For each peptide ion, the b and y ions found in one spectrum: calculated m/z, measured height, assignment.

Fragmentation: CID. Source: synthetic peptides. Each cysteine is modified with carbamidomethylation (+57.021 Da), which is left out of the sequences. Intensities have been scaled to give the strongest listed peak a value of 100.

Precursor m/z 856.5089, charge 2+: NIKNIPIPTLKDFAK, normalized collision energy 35
356.229	3	b3
365.218	4	y3
397.250	3	b7++
445.777	3	b8++
460.266	1	y8++
470.272	7	b4
480.245	6	y4
496.300	3	b9++
516.808	3	y9++
552.842	3	b10++
565.334	4	y10++
583.356	30	b5
608.340	7	y5
674.403	7	b12++
678.898	3	y12++
721.424	89	y6
742.945	15	y13++
747.938	10	b13++
783.456	24	b14++
793.493	37	b7
799.487	17	y14++
822.472	15	y7
890.546	6	b8
919.525	27	y8
991.594	10	b9
1032.609	7	y9
1104.678	7	b10
1129.662	100	y10
1232.772	4	b11
1242.746	10	y11
1347.799	6	b12
1356.789	15	y12
1484.884	3	y13
1565.905	1	b14

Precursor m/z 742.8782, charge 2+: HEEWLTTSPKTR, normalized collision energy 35
267.109	32	b2
276.167	2	y2
345.201	3	y6++
396.151	16	b3
404.262	1	y3
501.314	36	y4
541.251	1	b9++
545.306	3	y9++
582.231	20	b4
588.346	33	y5
605.299	1	b10++
609.828	10	y10++
655.822	2	b11++
674.349	31	y11++
689.394	41	y6
695.315	47	b5
790.442	100	y7
796.362	12	b6
897.410	6	b7
903.526	60	y8
984.442	10	b8
1089.605	60	y9
1209.590	2	b10
1218.648	90	y10
1310.638	2	b11
1347.690	16	y11

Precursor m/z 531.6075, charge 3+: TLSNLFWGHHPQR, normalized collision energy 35
215.139	4	b2
366.188	1	y6++
400.230	3	y3
459.228	3	y7++
589.304	2	y9++
646.326	8	y10++
689.842	100	y11++
746.384	2	y12++

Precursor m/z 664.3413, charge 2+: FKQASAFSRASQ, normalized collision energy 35
234.108	3	y2
276.171	28	b2
404.229	29	b3
434.222	2	b8++
461.247	8	y4
462.730	2	y9++
475.266	17	b4
512.272	3	b9++
526.760	5	y10++
548.279	30	y5
562.298	15	b5
591.307	71	b11++
633.336	27	b6
695.347	58	y6
766.384	50	y7
780.404	12	b7
853.416	71	y8
867.436	4	b8
924.453	79	y9
1023.537	4	b9
1052.512	100	y10
1094.574	12	b10
1180.607	7	y11
1181.606	15	b11

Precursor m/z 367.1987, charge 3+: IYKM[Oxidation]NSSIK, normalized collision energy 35
147.113	2	y1
277.155	4	b2
347.229	6	y3
348.173	2	y6++
412.221	34	y7++
434.261	2	y4
477.242	2	b8++
493.752	100	y8++
695.339	2	y6

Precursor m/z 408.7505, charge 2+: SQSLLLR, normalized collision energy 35
175.119	3	y1
216.098	41	b2
288.203	5	y2
303.130	5	b3
365.235	2	y6++
401.287	12	y3
514.371	11	y4
529.298	3	b5
601.403	100	y5
642.382	3	b6